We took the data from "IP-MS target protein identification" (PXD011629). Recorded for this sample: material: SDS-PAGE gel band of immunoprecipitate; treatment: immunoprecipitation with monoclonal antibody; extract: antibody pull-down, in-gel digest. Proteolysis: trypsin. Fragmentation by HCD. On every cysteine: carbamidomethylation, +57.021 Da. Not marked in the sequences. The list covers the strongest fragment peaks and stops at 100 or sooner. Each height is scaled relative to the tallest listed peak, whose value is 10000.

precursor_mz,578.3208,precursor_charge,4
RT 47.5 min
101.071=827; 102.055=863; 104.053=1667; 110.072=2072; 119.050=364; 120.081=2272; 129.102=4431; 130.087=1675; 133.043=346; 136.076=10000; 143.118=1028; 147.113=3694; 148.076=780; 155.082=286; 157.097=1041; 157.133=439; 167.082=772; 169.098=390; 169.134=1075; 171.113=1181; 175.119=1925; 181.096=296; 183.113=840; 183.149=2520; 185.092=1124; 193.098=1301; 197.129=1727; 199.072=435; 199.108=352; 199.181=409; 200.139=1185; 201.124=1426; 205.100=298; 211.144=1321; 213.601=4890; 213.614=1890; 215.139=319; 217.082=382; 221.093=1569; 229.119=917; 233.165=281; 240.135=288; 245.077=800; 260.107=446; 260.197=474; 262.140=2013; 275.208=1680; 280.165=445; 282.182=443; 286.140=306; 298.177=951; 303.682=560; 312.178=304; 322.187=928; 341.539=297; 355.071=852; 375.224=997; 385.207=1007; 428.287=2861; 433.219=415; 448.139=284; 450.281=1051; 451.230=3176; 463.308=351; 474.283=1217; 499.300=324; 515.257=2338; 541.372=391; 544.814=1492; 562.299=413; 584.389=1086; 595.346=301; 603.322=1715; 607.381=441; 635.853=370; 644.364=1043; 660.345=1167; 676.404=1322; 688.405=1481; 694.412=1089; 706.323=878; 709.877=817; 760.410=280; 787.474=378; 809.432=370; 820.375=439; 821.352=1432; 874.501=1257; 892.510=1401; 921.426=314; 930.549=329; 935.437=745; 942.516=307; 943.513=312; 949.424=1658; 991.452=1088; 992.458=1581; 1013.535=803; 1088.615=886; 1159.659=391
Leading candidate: VPLPSLSPTMQAGTIARWEKK [confident, 99%]
Mods: none; Formula: C104H172N28O29S; Calculated mass: 2309.2566 Da; Precursor error: -1.1 ppm; Explained intensity: 28%; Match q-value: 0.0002
Identified fragments: 129.102 (y1-H2O+); 147.113 (y1+); 197.129 (b2+); 275.208 (y2+); 130.087 (y1-NH3+); 104.053 (immonium M); 544.814 (y9++); 892.510 (b9+); 676.404 (b7-H2O+); 874.501 (b9-H2O+); 694.412 (b7+); 169.134 (a2+); 644.364 (y11++); 385.207 (internal PSLS); 298.177 (internal LPS); 1088.615 (y9+); 102.055 (immonium E); 101.071 (immonium Q); 709.877 (y12++); 280.165 (internal LPS-H2O); 607.381 (b6+); 1159.659 (y10+); 635.853 (y11-NH3++); 930.549 (y7+); 943.513 (y17-H2O++); 286.140 (internal SPT); 595.346 (internal PLPSLS); 760.410 (y13++)